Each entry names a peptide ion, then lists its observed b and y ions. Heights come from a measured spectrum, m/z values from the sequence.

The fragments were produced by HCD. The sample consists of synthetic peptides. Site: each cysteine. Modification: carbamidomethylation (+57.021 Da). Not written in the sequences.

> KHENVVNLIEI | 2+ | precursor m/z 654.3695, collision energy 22
-----
132.102 / 4 = y1
261.145 / 25 = y2
266.161 / 2 = b2
374.229 / 6 = y3
411.217 / 8 = b7²⁺
467.759 / 58 = b8²⁺
524.301 / 55 = b9²⁺
588.822 / 100 = b10²⁺
601.356 / 4 = y5
608.315 / 6 = b5
707.383 / 13 = b6
821.426 / 9 = b7
934.510 / 35 = b8
1047.595 / 74 = b9
1176.637 / 8 = b10
-----

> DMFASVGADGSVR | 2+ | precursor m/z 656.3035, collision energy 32
-----
175.119 / 18 = y1
247.075 / 43 = b2
274.187 / 4 = y2
394.143 / 28 = b3
418.241 / 36 = y4
465.180 / 9 = b4
533.268 / 12 = y5
533.270 / 12 = y11²⁺
604.305 / 14 = y6
661.326 / 100 = y7
760.395 / 33 = y8
847.427 / 71 = y9
918.464 / 47 = y10
1065.532 / 19 = y11
-----

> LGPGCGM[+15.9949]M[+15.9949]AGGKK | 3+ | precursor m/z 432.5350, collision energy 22
-----
147.113 / 1 = y1
171.113 / 20 = b2
268.166 / 1 = b3
304.165 / 1 = y6²⁺
325.187 / 1 = b4
332.229 / 1 = y3
389.251 / 5 = y4
406.194 / 4 = y8²⁺
460.288 / 3 = y5
485.218 / 1 = b5
486.209 / 3 = y9²⁺
514.720 / 9 = y10²⁺
542.239 / 1 = b6
563.246 / 100 = y11²⁺
591.757 / 83 = y12²⁺
607.323 / 2 = y6
689.275 / 2 = b7
811.380 / 1 = y8
836.310 / 1 = b8
-----

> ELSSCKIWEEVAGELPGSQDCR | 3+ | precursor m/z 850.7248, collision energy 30
-----
175.119 / 8 = y1
243.134 / 6 = b2
335.150 / 18 = y2
410.174 / 33 = y7²⁺
466.716 / 5 = y8²⁺
631.790 / 19 = b10²⁺
665.267 / 3 = y5
681.324 / 7 = b11²⁺
722.289 / 10 = y6
745.353 / 4 = b13²⁺
818.408 / 8 = b7
819.341 / 100 = y7
932.425 / 12 = y8
1004.487 / 4 = b8
1061.468 / 4 = y9
1118.490 / 18 = y10
1133.530 / 4 = b9
1189.527 / 11 = y11
1262.572 / 9 = b10
1288.595 / 4 = y12
1361.641 / 5 = b11
-----

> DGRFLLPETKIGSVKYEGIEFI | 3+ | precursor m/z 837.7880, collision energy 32
-----
132.102 / 25 = y1
279.170 / 47 = y2
329.157 / 7 = b3
400.227 / 6 = b7²⁺
589.309 / 22 = b5
635.861 / 20 = b11²⁺
702.393 / 100 = b6
821.470 / 11 = b15²⁺
928.489 / 33 = b8
967.523 / 9 = b17²⁺
1029.536 / 16 = b9
1052.575 / 20 = b19²⁺
1117.097 / 12 = b20²⁺
1157.631 / 10 = b10
1241.641 / 8 = y11
-----

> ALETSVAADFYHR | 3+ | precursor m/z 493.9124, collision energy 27
-----
175.119 / 13 = y1
185.128 / 60 = b2
311.658 / 7 = y4²⁺
312.178 / 16 = y2
314.171 / 7 = b3
369.172 / 7 = y5²⁺
404.690 / 13 = y6²⁺
415.219 / 3 = b4
440.209 / 41 = y7²⁺
475.241 / 20 = y3
489.743 / 24 = y8²⁺
502.251 / 1 = b5
533.259 / 35 = y9²⁺
583.783 / 49 = y10²⁺
601.319 / 1 = b6
622.310 / 28 = y4
648.304 / 55 = y11²⁺
704.846 / 5 = y12²⁺
737.337 / 42 = y5
808.374 / 66 = y6
879.411 / 100 = y7
978.479 / 16 = y8
1065.511 / 18 = y9
1166.559 / 1 = y10
-----

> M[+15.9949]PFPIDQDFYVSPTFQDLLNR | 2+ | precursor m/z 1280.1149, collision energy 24
-----
175.119 / 13 = y1
245.095 / 22 = b2
289.162 / 10 = y2
392.164 / 37 = b3
515.330 / 13 = y4
602.301 / 12 = b5
717.328 / 17 = b6
758.416 / 8 = y6
845.386 / 6 = b7
905.484 / 8 = y7
960.413 / 8 = b8
1084.537 / 81 = y18²⁺
1103.584 / 60 = y9
1107.482 / 13 = b9
1158.071 / 82 = y19²⁺
1190.616 / 100 = y10
1206.597 / 9 = y20²⁺
1270.545 / 10 = b10
1289.685 / 38 = y11
1369.613 / 28 = b11
1452.748 / 23 = y12
1456.645 / 12 = b12
1599.817 / 21 = y13
1714.844 / 7 = y14
1842.902 / 14 = y15
1957.929 / 11 = y16
-----

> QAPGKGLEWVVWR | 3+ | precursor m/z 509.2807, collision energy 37
-----
175.119 / 49 = y1
200.103 / 12 = b2
361.198 / 37 = y2
460.267 / 100 = y3
559.335 / 74 = y4
583.322 / 10 = b11²⁺
586.832 / 11 = y9²⁺
615.343 / 9 = y10²⁺
663.870 / 14 = y11²⁺
745.414 / 63 = y5
874.457 / 35 = y6
987.541 / 12 = y7
1044.562 / 49 = y8
1172.657 / 4 = y9
1229.679 / 11 = y10
-----

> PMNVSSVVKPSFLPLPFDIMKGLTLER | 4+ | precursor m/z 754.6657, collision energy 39
-----
175.119 / 38 = y1
209.126 / 1 = y3²⁺
229.101 / 49 = b2
304.162 / 9 = y2
343.143 / 100 = b3
408.751 / 11 = y7²⁺
417.246 / 35 = y3
442.212 / 33 = b4
518.293 / 15 = y4
520.284 / 1 = b10²⁺
529.244 / 11 = b5
530.813 / 6 = y9²⁺
588.326 / 11 = y10²⁺
616.276 / 9 = b6
631.377 / 9 = y5
661.860 / 7 = y11²⁺
688.399 / 86 = y6
693.876 / 2 = b13²⁺
710.387 / 77 = y12²⁺
715.344 / 6 = b7
766.929 / 6 = y13²⁺
814.413 / 8 = b8
815.455 / 17 = y14²⁺
816.494 / 47 = y7
833.456 / 2 = b23³⁺
871.997 / 4 = y15²⁺
942.508 / 2 = b9
945.531 / 6 = y16²⁺
947.534 / 38 = y8
1037.574 / 3 = y18²⁺
1060.618 / 22 = y9
1101.621 / 2 = y19²⁺
1175.645 / 18 = y10
1322.714 / 12 = y11
1386.745 / 3 = b13
1419.766 / 56 = y12
1532.850 / 5 = y13
1629.903 / 26 = y14
-----

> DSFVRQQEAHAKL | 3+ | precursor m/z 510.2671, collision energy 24
-----
132.102 / 9 = y1
203.066 / 28 = b2
234.650 / 3 = y4²⁺
260.197 / 6 = y2
270.169 / 6 = y5²⁺
303.156 / 2 = b5²⁺
331.234 / 6 = y3
334.690 / 2 = y6²⁺
350.135 / 8 = b3
367.185 / 2 = b6²⁺
398.719 / 1 = y7²⁺
431.214 / 5 = b7²⁺
449.203 / 3 = b4
468.293 / 9 = y4
495.736 / 6 = b8²⁺
531.254 / 2 = b9²⁺
539.330 / 12 = y5
540.799 / 37 = y9²⁺
590.333 / 68 = y10²⁺
599.784 / 6 = b10²⁺
605.304 / 2 = b5
635.302 / 5 = b11²⁺
663.867 / 100 = y11²⁺
668.373 / 7 = y6
699.350 / 18 = b12²⁺
707.383 / 8 = y12²⁺
733.363 / 3 = b6
796.431 / 1 = y7
861.421 / 1 = b7
990.464 / 3 = b8
-----

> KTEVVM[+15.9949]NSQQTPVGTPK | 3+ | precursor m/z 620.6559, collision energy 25
-----
147.113 / 3 = y1
230.150 / 3 = b2
244.166 / 24 = y2
299.682 / 29 = y6²⁺
345.213 / 4 = y3
350.205 / 8 = y7²⁺
352.686 / 9 = b6²⁺
359.193 / 5 = b3
402.235 / 11 = y4
409.707 / 8 = b7²⁺
414.235 / 2 = y8²⁺
453.223 / 32 = b8²⁺
458.261 / 19 = b4
478.264 / 6 = y9²⁺
501.303 / 3 = y5
517.253 / 12 = b9²⁺
521.780 / 4 = y10²⁺
557.329 / 30 = b5
581.282 / 19 = b10²⁺
598.356 / 100 = y6
631.806 / 29 = b11²⁺
652.319 / 6 = y12²⁺
699.404 / 51 = y7
701.853 / 4 = y13²⁺
704.365 / 19 = b6
729.867 / 2 = b13²⁺
808.901 / 2 = b15²⁺
818.408 / 15 = b7
827.462 / 55 = y8
905.440 / 13 = b8
955.521 / 18 = y9
1033.498 / 15 = b9
1042.553 / 3 = y10
1156.596 / 3 = y11
1161.557 / 5 = b10
1262.604 / 8 = b11
-----

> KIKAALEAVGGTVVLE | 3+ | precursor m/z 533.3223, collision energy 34
-----
148.060 / 100 = y1
242.186 / 5 = b2
261.145 / 82 = y2
313.223 / 1 = b6²⁺
360.213 / 2 = y3
370.281 / 2 = b3
413.263 / 4 = b8²⁺
441.318 / 1 = b4
462.797 / 10 = b9²⁺
491.308 / 3 = b10²⁺
512.355 / 3 = b5
519.819 / 6 = b11²⁺
570.343 / 41 = b12²⁺
619.877 / 27 = b13²⁺
625.440 / 6 = b6
669.411 / 10 = b14²⁺
735.432 / 2 = y15²⁺
754.482 / 7 = b7
825.519 / 11 = b8
924.588 / 10 = b9
981.609 / 2 = b10
1038.631 / 3 = b11
1139.678 / 7 = b12
1238.747 / 4 = b13
-----

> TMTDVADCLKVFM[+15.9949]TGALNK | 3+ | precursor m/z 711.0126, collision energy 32
-----
147.113 / 14 = y1
233.095 / 55 = b2
261.156 / 34 = y2
334.143 / 10 = b3
374.240 / 10 = y3
445.277 / 3 = y4
449.170 / 13 = b4
502.298 / 7 = y5
548.238 / 2 = b5
562.810 / 2 = y10²⁺
603.346 / 11 = y6
619.352 / 2 = y11²⁺
699.368 / 19 = y12²⁺
750.381 / 10 = y7
756.881 / 21 = y13²⁺
792.400 / 63 = y14²⁺
841.934 / 31 = y15²⁺
897.450 / 25 = y8
899.447 / 33 = y16²⁺
949.971 / 100 = y17²⁺
996.518 / 20 = y9
1015.491 / 2 = y18²⁺
1124.613 / 12 = y10
1237.697 / 5 = y11
-----